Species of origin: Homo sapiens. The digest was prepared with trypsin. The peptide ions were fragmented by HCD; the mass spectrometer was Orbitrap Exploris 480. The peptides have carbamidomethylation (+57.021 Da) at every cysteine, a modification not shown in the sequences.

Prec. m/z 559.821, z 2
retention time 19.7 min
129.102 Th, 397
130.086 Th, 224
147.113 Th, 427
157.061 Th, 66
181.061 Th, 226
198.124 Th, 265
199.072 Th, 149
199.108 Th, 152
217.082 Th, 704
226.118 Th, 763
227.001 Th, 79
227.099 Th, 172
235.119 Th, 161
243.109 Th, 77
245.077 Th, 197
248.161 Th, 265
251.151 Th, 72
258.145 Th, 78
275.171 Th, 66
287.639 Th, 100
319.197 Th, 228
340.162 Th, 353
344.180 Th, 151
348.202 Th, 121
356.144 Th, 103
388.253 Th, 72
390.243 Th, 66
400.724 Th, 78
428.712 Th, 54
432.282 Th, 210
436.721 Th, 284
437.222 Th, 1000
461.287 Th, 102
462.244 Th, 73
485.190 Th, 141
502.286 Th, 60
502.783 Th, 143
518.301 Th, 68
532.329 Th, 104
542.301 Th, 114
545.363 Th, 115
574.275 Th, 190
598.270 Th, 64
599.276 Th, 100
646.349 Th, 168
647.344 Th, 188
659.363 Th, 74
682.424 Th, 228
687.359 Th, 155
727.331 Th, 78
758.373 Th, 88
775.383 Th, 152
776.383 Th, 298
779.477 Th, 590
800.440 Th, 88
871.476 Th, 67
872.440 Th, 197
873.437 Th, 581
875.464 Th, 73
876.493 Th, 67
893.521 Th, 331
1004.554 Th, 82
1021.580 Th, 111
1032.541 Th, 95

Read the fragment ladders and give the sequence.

Charge 2+ and m/z 559.821 put the neutral mass of the precursor at 1117.627 Da.

Series: y; read from: C-terminus; start: water plus a proton (19.018):
y1 147.113: +128.095 = K
y2 248.161: +101.048 = T
y3 319.197: +71.036 = A
y4 432.282: +113.085 = L/I
y5 545.363: +113.081 = L/I
y6 682.424: +137.061 = H
y7 779.477: +97.053 = P
y8 893.521: +114.044 = N
y9 1021.580: +128.059 = Q
Intact peptide (MH+) less the final y ion: 97.05 = P

b ions, from the N-terminus, starting at a proton (1.007):
b2 226.118: +225.111 = a mass that would fit P + Q
b3 340.162: +114.044 = N
b5 574.275: +234.113 = a mass that would fit A + Y, or F + S, or H + P
b6 687.359: +113.084 = L/I
b7 800.440: +113.081 = L/I
b8 871.476: +71.036 = A
Going from the last b ion to the whole peptide (MH+ minus water): 229.15 = a mass that would fit K + T

Sequence matched: PQNPHIIATK (theoretical mass 1117.624 Da). Telling L from I takes more than these masses.

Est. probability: 0.99
Assigned peaks: y_1-H2O = 129.102, y_1-NH3 = 130.086, y_1 = 147.113, a_2 = 198.124, b_2 = 226.118, int. PH = 235.119, int. QN = 243.109, y_2 = 248.161, int. HI = 251.151, b_5 2+ = 287.639, y_3 = 319.197, b_3 = 340.162, b_6 2+ = 344.180, int. PHI = 348.202, y_7 2+ = 390.243, b_7 2+ = 400.724, y_4 = 432.282, int. PHII = 461.287, int. NPHI = 462.244, y_9-H2O 2+ = 502.286, y_9-NH3 2+ = 502.783, y_5 = 545.363, b_5 = 574.275, a_6 = 659.363, y_6 = 682.424, b_6 = 687.359, y_7 = 779.477, b_7 = 800.440, b_8 = 871.476, y_8-NH3 = 876.493, y_8 = 893.521, y_9-NH3 = 1004.554, y_9 = 1021.580